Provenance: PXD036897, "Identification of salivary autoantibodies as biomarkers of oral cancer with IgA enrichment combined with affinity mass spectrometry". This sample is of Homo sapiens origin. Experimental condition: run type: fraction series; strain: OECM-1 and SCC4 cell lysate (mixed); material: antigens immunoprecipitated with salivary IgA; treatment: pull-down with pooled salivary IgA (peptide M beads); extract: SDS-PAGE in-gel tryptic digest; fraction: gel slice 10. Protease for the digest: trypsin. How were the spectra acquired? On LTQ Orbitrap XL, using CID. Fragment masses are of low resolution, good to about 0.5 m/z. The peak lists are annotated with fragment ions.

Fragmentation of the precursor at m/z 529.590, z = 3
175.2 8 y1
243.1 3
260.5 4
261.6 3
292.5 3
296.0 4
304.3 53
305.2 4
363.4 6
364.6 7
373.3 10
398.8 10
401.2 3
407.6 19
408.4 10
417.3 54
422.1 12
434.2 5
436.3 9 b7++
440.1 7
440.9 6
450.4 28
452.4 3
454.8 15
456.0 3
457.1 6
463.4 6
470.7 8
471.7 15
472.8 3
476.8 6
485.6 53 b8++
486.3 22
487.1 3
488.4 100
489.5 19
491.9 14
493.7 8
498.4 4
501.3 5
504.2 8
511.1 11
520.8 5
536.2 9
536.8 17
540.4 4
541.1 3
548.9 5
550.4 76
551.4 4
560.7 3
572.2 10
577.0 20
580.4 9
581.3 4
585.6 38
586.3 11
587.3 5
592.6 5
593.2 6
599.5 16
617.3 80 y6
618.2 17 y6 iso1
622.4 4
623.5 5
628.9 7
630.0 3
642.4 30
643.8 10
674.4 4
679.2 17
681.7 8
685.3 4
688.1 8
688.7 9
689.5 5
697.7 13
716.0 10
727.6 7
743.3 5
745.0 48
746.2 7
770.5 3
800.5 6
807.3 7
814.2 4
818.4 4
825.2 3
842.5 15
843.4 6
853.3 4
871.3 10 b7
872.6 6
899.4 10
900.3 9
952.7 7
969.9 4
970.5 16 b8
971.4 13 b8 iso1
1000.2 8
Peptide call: TC[Trioxidation]SFQKQVAGNSIR [0.60]
Observed mass: 1585.748 Da